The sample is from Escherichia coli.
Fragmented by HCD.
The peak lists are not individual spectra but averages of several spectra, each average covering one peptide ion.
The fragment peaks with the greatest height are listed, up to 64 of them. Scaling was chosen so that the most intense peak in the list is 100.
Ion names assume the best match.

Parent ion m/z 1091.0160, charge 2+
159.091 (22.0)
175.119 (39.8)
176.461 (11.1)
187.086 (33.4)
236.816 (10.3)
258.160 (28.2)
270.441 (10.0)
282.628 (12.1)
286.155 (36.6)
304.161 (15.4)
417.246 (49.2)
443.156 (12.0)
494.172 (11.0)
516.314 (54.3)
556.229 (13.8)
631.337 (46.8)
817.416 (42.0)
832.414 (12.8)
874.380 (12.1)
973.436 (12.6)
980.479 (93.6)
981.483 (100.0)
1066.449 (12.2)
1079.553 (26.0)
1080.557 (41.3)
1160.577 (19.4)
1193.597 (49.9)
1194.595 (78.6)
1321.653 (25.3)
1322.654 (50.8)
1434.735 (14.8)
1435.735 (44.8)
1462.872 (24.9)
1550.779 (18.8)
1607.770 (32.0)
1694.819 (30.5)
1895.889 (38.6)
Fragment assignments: 175.119 (y1); 304.161 (y2); 417.246 (y3); 516.314 (y4); 631.337 (y5); 817.416 (y6); 980.479 (y7); 1079.553 (y8); 1194.595 (y9); 1322.654 (y10); 1435.735 (y11); 1550.779 (y12); 1607.770 (y13); 1694.819 (y14); 1895.889 (y16); 286.155 (b2); 258.160 (a2); 159.091 (imm. W); 981.483 (y7 iso1)
Peptide call: VWSNSGDLQN(deam)VYWDVLER
Confidence: likely, 80%
Also possible: VWSNSGDLQ(deam)NVYWDVLER [long shot, 15%]
The fragments leave the site open.
From protein: Small-conductance mechanosensitive channel (mscS, P0C0S1)